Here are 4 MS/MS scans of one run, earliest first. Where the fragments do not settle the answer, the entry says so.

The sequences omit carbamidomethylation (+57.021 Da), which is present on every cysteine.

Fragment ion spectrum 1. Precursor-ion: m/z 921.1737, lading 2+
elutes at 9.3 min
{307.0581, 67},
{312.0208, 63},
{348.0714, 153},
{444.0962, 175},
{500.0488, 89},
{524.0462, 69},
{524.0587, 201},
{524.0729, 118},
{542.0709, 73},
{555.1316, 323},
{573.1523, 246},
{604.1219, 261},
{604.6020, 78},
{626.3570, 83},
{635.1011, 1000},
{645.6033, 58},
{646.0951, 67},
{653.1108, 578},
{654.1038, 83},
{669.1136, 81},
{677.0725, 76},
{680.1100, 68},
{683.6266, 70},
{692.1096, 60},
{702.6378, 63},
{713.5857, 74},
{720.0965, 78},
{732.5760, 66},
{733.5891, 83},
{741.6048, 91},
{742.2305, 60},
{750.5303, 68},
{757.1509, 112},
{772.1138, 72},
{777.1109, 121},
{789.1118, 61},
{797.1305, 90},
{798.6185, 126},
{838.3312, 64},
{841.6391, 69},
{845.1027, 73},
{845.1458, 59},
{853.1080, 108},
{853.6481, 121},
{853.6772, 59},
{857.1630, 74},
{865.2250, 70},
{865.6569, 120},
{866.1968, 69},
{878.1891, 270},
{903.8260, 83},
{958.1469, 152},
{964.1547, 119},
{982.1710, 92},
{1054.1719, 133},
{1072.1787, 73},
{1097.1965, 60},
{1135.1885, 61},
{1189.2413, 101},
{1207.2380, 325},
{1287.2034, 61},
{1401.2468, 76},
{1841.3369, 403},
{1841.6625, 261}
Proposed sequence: unknown

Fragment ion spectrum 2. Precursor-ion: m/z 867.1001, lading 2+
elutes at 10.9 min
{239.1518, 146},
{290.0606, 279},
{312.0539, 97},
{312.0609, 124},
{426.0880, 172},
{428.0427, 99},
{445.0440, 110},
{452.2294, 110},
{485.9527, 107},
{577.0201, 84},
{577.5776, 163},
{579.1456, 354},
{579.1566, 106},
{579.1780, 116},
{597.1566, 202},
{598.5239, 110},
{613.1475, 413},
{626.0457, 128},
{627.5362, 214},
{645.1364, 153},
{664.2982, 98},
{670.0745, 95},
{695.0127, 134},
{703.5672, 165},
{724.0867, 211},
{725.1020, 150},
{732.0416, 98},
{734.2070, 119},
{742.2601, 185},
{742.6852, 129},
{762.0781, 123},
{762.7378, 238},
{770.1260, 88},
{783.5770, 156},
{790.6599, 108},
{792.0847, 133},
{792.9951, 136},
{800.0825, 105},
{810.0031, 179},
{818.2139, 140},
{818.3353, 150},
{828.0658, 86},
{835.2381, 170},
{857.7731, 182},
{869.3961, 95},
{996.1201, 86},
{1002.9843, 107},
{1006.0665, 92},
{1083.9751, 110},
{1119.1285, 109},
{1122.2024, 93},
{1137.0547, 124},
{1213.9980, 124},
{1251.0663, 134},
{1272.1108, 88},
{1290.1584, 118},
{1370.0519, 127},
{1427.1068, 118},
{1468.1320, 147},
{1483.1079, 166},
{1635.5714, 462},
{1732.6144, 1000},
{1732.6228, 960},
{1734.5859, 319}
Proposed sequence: no confident match

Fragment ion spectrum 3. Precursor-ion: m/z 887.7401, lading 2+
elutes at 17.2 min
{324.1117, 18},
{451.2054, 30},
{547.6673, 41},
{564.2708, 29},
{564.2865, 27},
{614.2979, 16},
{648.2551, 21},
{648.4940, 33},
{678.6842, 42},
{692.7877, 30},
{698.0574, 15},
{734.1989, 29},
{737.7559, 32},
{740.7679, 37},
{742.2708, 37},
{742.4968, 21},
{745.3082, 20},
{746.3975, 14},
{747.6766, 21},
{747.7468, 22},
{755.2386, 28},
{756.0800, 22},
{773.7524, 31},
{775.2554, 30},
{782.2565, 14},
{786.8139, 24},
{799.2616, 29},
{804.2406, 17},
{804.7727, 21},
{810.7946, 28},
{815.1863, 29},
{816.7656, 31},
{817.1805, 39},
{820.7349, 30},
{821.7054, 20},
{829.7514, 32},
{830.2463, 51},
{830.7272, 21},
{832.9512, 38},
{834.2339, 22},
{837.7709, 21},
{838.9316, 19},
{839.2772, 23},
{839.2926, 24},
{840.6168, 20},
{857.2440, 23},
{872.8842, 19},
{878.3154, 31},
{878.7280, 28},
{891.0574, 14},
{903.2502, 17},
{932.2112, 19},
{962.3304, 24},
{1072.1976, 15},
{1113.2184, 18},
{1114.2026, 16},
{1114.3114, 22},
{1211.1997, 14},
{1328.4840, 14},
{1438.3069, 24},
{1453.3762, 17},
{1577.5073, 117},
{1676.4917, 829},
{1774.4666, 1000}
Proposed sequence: no peptide assigned

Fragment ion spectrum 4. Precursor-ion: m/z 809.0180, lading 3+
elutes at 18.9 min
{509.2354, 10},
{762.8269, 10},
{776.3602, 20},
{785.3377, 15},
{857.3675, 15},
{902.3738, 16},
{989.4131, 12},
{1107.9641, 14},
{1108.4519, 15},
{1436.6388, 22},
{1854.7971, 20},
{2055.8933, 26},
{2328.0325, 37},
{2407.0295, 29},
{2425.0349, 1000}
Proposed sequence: no confident match

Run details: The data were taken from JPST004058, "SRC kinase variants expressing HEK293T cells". Biological source: Homo sapiens. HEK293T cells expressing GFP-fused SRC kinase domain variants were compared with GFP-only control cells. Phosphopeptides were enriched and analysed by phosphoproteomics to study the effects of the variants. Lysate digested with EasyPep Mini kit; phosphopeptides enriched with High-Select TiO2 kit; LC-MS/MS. The sample: strain: HEK293T; material: cell lysate; extract: TiO2 phosphopeptide enrichment. Proteins were digested with trypsin.